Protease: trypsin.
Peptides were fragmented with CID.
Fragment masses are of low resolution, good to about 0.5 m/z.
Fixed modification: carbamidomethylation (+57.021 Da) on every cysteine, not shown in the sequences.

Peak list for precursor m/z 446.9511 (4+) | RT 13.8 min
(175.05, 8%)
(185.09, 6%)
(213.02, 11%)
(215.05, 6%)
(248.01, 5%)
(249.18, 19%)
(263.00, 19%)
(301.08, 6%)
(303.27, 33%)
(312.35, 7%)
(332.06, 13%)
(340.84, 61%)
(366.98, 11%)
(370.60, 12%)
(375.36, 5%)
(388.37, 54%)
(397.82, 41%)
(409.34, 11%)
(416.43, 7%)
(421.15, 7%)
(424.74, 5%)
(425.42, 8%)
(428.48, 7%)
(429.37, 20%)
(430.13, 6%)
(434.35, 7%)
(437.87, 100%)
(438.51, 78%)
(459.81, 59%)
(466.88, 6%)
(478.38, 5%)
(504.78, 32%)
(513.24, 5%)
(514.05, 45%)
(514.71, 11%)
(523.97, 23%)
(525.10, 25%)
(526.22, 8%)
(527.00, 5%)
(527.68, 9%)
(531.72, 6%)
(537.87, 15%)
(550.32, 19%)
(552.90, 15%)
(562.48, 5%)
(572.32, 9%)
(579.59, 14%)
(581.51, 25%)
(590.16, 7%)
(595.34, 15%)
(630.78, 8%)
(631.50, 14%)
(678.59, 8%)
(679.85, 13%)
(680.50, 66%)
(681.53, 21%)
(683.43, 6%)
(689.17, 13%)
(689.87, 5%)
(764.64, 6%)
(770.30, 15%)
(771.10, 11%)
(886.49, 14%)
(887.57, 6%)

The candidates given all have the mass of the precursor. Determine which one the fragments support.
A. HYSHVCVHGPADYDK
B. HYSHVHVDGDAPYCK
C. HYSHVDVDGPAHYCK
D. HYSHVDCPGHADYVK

D, namely HYSHVDCPGHADYVK.

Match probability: 99%
Assigned peaks:
y(4)^2 or b(4)^2: 263.00
b(2): 301.08
y(6)^2: 366.98
b(10)^3: 397.82
y(3): 409.34
b(12)^3: 459.81
b(13)^3: 514.05
y(9)^2: 523.97
b(4): 525.10
b(4) M+1: 526.22
b(9)^2: 527.68
y(14)^3: 550.32
y(10)^2: 581.51
y(5): 595.34
y(11)^2: 630.78
b(11)^2: 631.50
b(12)-H2O^2: 679.85
b(12)^2: 689.17
b(13)^2: 770.30
y(8): 886.49
y(8) M+1: 887.57